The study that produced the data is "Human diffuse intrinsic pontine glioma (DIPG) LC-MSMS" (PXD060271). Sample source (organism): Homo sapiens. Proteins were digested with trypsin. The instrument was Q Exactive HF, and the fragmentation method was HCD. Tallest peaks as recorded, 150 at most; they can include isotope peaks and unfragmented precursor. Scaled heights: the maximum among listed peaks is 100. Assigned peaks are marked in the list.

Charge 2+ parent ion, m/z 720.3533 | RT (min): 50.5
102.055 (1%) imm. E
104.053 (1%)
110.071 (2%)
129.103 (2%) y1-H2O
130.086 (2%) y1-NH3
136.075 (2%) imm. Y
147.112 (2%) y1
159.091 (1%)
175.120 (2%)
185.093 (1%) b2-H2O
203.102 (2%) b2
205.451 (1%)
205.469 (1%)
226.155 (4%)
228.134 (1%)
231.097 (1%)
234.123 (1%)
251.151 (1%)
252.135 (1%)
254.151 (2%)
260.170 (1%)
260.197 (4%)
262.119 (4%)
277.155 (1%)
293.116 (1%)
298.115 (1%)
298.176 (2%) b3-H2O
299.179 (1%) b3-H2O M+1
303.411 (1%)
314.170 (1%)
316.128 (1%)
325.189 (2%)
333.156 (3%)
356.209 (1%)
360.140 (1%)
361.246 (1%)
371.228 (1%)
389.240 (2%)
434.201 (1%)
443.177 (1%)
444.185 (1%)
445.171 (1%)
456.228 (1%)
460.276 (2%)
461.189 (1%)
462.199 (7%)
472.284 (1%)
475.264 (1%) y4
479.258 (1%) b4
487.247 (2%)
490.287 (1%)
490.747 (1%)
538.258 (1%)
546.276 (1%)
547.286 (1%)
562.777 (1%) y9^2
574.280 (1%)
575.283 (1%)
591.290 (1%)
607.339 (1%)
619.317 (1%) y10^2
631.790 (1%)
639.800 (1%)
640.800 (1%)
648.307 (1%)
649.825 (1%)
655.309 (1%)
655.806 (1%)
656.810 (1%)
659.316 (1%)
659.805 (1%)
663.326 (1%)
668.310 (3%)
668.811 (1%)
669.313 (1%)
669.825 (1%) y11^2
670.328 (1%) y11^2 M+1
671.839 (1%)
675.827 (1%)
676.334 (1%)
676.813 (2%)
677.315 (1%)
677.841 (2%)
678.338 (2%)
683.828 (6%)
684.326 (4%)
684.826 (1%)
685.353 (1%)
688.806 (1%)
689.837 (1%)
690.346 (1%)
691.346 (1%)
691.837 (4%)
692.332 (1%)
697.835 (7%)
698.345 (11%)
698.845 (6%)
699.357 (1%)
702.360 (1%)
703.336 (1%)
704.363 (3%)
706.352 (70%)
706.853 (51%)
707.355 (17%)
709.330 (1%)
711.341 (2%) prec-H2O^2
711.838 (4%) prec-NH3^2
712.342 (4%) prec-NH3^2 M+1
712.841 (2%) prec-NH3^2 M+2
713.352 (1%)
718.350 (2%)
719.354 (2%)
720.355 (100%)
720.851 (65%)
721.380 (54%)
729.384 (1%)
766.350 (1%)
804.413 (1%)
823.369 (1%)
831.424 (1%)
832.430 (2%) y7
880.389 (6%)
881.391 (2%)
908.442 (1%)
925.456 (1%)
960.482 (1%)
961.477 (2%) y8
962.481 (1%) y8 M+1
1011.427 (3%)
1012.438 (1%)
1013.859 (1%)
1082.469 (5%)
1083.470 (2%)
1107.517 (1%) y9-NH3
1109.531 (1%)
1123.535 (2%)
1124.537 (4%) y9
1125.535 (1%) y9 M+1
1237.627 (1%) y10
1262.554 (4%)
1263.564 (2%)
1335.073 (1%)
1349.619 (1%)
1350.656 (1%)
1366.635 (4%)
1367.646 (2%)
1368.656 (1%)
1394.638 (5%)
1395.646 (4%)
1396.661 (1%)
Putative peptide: TTIYEIQ[Deamidated]DDRGK
Conf.: 35%
Alternative assignments: TTIYEIQDDR[Deamidated]GK (prob. 35%)
Localization is not certain.
Precursor neutral mass: 1438.692 Da